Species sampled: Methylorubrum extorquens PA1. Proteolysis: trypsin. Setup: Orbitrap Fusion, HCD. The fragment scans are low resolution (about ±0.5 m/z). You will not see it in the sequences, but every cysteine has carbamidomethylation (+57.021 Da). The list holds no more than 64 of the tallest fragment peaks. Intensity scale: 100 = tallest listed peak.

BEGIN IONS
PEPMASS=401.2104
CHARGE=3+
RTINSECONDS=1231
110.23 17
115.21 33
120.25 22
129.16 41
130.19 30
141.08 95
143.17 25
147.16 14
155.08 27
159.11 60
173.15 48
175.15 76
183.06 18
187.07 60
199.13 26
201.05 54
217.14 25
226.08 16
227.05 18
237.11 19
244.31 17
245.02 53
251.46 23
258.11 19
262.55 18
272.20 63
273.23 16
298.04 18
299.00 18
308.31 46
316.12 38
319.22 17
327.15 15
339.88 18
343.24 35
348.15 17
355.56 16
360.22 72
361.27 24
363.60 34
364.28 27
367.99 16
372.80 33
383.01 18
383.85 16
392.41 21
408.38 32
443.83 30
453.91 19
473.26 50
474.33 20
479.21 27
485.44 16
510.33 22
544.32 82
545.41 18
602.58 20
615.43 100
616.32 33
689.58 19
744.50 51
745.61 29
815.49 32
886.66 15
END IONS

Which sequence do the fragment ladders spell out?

The precursor is at m/z 401.2104, its charge is 3+, and its neutral mass is 1200.609 Da.

y series | from C-terminus | start H2O + H+ (19.018):
y1 175.15: +156.13 = R
y3 360.22: +185.07 = tentatively A + N, or G + K/Q, order unknown
y4 473.26: +113.04 = L/I
y5 544.32: +71.06 = A
y6 615.43: +71.11 = A
y7 744.50: +129.07 = E
y8 815.49: +70.99 = A
y9 886.66: +71.17 = A
Subtract the last y ion from the whole peptide (MH+): 314.96 = tentatively E + W, order unknown

b series (read from the N-terminus; start 1.007, a proton):
b 187.07: +186.06 = tentatively W, or A + D, or E + G, or S + V, order unknown
b 316.12: +129.05 = E

Result: {186.06}EAAEAAL{185.07}R, incomplete where a mass is shown. Each L may be isoleucine.

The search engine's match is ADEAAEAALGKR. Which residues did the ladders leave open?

Gap 186.06 -> AD (186.064)
Gap 185.07 -> GK (185.116)
Whole peptide: calculated 1200.610 Da, measured 1200.609.

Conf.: near certain, 99%
Interpreted peaks: y6 (615.43), y5 (544.32), y1 (175.15), y3 (360.22), b2 (187.07), a2 (159.11), y7 (744.50), y4 (473.26), y6^2 (308.31), b3 (316.12), y6 isotope (616.32), y7^2 (372.80), y8 (815.49), y8^2 (408.38), y9^2 (443.83), y7 isotope (745.61), y3 isotope (361.27), y4 isotope (474.33), y5 isotope (545.41), y9 (886.66)